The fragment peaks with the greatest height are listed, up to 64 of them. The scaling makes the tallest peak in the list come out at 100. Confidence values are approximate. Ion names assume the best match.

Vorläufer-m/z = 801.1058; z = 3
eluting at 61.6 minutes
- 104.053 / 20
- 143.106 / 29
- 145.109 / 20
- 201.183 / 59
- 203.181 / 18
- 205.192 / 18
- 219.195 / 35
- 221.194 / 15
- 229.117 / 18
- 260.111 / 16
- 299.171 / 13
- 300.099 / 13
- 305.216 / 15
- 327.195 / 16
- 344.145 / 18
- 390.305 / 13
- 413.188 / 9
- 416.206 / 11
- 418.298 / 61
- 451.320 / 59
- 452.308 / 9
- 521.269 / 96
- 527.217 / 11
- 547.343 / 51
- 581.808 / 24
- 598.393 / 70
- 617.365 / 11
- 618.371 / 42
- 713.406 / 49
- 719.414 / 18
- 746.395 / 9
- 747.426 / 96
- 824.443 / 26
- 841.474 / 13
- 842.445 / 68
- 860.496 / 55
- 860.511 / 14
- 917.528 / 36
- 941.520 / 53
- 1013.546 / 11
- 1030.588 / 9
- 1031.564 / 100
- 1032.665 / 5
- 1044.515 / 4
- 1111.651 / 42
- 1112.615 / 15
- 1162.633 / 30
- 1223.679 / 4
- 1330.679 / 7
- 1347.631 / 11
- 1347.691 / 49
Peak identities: {"451.320": "y(1)", "598.393": "y(2)", "713.406": "y(3)", "842.445": "y(4)", "941.520": "y(5)", "1111.651": "y(7)", "418.298": "b(1)", "547.343": "b(2)", "618.371": "b(3)", "747.426": "b(4)", "860.496": "b(5)", "917.528": "b(6)", "1031.564": "b(7)", "1347.691": "b(10)", "824.443": "y(4)-H2O", "1013.546": "b(7)-H2O", "1330.679": "b(10)-NH3", "390.305": "a(1)", "229.117": "int VE", "299.171": "int QGL", "344.145": "int VED", "104.053": "immonium M", "305.216": "cleaved tag"}
Leading candidate: [+304.2054]-LEAELGNMQGLVEDFK[+304.2054] [0.99]
Chemical formula: C92[13C]14H173N25[15N]2O33S
Monoisotopic mass: 2400.2820 Da
Backbone bonds with an ion: 14 of 15
Protein match: Keratin, type II cytoskeletal 8 (KRT8, P05787)
Taxon: Homo sapiens
Observed mass: 2400.296 Da
Residues whose order the peaks leave open: M8-Q9

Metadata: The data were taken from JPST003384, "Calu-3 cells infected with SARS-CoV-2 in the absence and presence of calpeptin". The biological source of the sample is Homo sapiens. Sample conditions: strain: Calu-3; material: cells. The digestion used trypsin. Run on TripleTOF 5600.